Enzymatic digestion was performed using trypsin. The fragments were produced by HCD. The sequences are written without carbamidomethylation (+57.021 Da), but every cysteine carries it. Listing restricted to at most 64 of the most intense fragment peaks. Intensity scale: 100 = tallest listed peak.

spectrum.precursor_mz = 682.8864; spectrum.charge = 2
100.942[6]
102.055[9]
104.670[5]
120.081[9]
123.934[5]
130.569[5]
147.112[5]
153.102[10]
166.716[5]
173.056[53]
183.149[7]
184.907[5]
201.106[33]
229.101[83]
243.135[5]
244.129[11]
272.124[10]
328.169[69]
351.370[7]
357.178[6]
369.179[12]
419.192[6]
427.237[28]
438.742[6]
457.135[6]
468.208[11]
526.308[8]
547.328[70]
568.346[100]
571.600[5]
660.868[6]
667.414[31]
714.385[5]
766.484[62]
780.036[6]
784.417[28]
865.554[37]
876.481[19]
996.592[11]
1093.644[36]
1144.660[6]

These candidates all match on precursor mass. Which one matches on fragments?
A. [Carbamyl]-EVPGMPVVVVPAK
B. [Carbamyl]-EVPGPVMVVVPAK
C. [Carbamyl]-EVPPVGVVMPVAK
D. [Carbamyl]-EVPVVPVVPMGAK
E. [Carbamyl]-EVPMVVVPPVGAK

Candidate E, [Carbamyl]-EVPMVVVPPVGAK. A count of matched b and y ions gives 7 for A, 7 for B, 7 for C, 7 for D and 11 for E.

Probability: 0.99
Fragment ions: 147.112 = y1+ | 568.346 = y6+ | 667.414 = y7+ | 766.484 = y8+ | 865.554 = y9+ | 996.592 = y10+ | 1093.644 = y11+ | 547.328 = y11++ | 173.056 = b1+ | 272.124 = b2+ | 369.179 = b3+ | 244.129 = a2+ | 201.106 = int(PM-CO) | 229.101 = int(PM) | 328.169 = int(VPM) | 427.237 = int(VPMV) | 526.308 = int(PMVVV) | 102.055 = imm. E